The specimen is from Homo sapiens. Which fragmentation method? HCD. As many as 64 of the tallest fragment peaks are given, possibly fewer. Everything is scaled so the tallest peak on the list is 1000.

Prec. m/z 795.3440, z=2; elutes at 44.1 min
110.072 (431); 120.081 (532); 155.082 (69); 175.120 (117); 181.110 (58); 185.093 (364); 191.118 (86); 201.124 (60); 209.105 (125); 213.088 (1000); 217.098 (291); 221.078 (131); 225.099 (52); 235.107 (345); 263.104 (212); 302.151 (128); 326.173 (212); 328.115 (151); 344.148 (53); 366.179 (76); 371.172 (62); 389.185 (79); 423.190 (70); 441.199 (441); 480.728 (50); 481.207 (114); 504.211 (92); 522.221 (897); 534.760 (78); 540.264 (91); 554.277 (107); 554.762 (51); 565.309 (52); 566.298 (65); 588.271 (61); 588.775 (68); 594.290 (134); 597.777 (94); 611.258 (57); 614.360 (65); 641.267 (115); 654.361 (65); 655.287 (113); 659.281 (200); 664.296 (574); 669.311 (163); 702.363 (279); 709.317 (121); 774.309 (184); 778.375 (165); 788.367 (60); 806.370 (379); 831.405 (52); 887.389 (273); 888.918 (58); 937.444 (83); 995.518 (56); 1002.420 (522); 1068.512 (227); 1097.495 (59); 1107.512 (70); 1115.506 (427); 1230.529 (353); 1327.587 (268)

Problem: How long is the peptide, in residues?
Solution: 14 residues long.

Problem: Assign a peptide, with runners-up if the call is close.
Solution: FDPDLDLDHPGFSD (prob. 99%)

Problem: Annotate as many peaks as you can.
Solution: internal DP at 213.088, y_5 at 522.221, y_12 2+ at 664.296, immonium F at 120.081, y_9 at 1002.420, internal DPDL at 441.199, immonium H at 110.072, y_10 at 1115.506, internal DP-CO at 185.093, y_11 at 1230.529, a_2 at 235.107, y_8 at 887.389, y_12 at 1327.587, internal PDL at 326.173, b_2 at 263.104, y_6 at 659.281, y_7 at 774.309, internal PDLDLD at 669.311, internal DPD at 328.115, y_2 at 221.078, internal PGF at 302.151, y_6-H2O at 641.267, internal DLDH at 481.207, y_12-H2O 2+ at 655.287, y_5-H2O at 504.211, internal PGFS at 389.185, internal LDH at 366.179, internal PG at 155.082, b_5 at 588.271, y_10-H2O at 1097.495, internal DLD at 344.148